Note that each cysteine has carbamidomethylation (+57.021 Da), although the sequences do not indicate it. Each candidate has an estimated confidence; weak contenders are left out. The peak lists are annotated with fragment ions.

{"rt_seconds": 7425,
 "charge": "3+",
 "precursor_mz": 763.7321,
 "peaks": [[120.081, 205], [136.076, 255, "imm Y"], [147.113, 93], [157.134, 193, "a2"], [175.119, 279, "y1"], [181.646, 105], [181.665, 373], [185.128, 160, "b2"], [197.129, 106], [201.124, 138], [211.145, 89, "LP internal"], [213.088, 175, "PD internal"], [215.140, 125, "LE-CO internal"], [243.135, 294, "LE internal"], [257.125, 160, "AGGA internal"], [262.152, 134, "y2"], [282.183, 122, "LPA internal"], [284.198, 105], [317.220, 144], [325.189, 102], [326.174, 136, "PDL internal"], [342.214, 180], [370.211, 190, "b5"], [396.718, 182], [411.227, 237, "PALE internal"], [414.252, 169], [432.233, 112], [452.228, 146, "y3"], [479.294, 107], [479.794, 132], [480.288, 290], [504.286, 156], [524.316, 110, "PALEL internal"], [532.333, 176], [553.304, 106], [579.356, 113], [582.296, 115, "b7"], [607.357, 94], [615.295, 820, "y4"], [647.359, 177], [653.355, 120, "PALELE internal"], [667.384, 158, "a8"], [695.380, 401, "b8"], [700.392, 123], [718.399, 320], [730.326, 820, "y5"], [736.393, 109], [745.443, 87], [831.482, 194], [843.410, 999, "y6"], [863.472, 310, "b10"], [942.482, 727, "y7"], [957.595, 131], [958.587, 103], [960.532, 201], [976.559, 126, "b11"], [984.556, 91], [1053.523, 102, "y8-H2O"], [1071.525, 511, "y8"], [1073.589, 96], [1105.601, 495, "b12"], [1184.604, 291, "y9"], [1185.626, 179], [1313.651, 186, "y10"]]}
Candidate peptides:
1) LAGGAPDLPALELEVLDYW(+3.99)SR (0.90)
Calculated monoisotopic mass: 2288.1689 Da | Explained intensity: 64% | Protein match: Isoleucine--tRNA ligase (ileS, P9WFV3) | Location: 9-29 | Protein's organism: Mycobacterium tuberculosis | Precursor neutral mass: 2288.174 Da | Residues the ladder does not order: L1-A2, G3-A5, P6-D7, P9-A10

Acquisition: In terms of species, the sample is from Mycobacterium tuberculosis H37Rv. The protease here was trypsin. Run on Orbitrap Eclipse.